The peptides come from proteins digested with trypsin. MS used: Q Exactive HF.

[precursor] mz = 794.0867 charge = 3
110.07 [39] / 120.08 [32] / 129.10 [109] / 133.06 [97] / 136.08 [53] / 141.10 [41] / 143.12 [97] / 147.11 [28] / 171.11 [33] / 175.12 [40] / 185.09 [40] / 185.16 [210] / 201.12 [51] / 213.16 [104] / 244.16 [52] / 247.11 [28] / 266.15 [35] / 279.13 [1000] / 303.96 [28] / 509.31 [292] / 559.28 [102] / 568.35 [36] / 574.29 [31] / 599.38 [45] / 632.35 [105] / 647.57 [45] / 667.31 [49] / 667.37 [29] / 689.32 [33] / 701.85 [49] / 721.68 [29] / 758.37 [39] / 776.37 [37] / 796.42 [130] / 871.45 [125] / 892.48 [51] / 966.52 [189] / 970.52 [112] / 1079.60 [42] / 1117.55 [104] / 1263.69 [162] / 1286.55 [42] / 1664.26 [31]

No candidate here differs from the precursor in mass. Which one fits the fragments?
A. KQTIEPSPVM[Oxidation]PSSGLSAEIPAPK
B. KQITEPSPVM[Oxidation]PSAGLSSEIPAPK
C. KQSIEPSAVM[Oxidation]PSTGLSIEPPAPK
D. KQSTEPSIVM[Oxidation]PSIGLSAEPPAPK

Answer: D

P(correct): 99%
Annotation: 120.08 is b2-H2O(2+), 129.10 is y1-H2O, 143.12 is internal IG-CO, 147.11 is y1, 171.11 is internal IG, 185.09 is internal PS, 185.16 is internal IV-CO, 201.12 is internal SI, 213.16 is internal IV, 244.16 is y2, 247.11 is internal VM[Oxidation], 266.15 is internal PPA, 279.13 is b5-NH3(2+), 509.31 is y5, 559.28 is b10(2+), 574.29 is b5, 632.35 is y13(2+), 758.37 is b7, 796.42 is y8, 871.45 is b8, 892.48 is y9-NH3, 966.52 is y10, 970.52 is b9, 1079.60 is y11, 1117.55 is b10, 1263.69 is y13